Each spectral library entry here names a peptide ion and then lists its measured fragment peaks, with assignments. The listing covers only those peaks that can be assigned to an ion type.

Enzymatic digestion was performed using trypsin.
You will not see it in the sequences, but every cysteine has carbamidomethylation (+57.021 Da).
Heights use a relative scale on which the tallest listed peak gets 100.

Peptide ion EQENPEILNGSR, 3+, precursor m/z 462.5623
```text
mz[175.119] = 37 (y1+)
mz[240.095] = 51 (b2-H2O+)
mz[302.144] = 35 (y3-NH3+)
mz[319.174] = 42 (y3+)
mz[501.202] = 21 (b4+)
mz[529.268] = 28 (y5-NH3+)
mz[546.302] = 93 (y5+)
mz[659.379] = 100 (y6+)
mz[788.413] = 23 (y7+)
```
Confidence: firm, 99%

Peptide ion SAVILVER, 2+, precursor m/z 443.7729
```text
mz[159.079] = 28 (b2+)
mz[175.122] = 40 (y1+)
mz[185.167] = 28 (VI-CO internal)
mz[201.124] = 7 (VE-CO internal)
mz[213.161] = 26 (VI internal)
mz[227.178] = 19 (IL internal)
mz[229.120] = 13 (VE internal)
mz[230.151] = 2 (a3+)
mz[240.138] = 2 (b3-H2O+)
mz[258.146] = 20 (b3+)
mz[287.137] = 19 (y2-NH3+)
mz[304.164] = 9 (y2+)
mz[371.229] = 3 (b4+)
mz[386.205] = 12 (y3-NH3+)
mz[403.229] = 32 (y3+)
mz[425.316] = 2 (VILV internal)
mz[455.286] = 2 (ILVE internal)
mz[499.295] = 3 (y4-NH3+)
mz[516.314] = 87 (y4+)
mz[611.385] = 3 (y5-H2O+)
mz[629.395] = 100 (y5+)
mz[728.460] = 45 (y6+)
mz[799.505] = 2 (y7+)
```
Confidence: firm, 99%

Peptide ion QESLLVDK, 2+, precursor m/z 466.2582
```text
mz[147.115] = 72 (y1+)
mz[258.108] = 53 (b2+)
mz[262.141] = 100 (y2+)
mz[314.207] = 25 (SLL internal)
mz[328.112] = 13 (b3-NH3+)
mz[361.208] = 89 (y3+)
mz[474.292] = 62 (y4+)
mz[553.297] = 41 (b5-H2O+)
mz[674.421] = 63 (y6+)
```
Confidence: firm, 99%

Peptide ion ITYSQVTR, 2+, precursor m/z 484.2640
```text
mz[175.120] = 23 (y1+)
mz[197.128] = 23 (b2-H2O+)
mz[590.317] = 23 (y5+)
mz[753.381] = 97 (y6+)
mz[854.421] = 100 (y7+)
```
Confidence: firm, 98%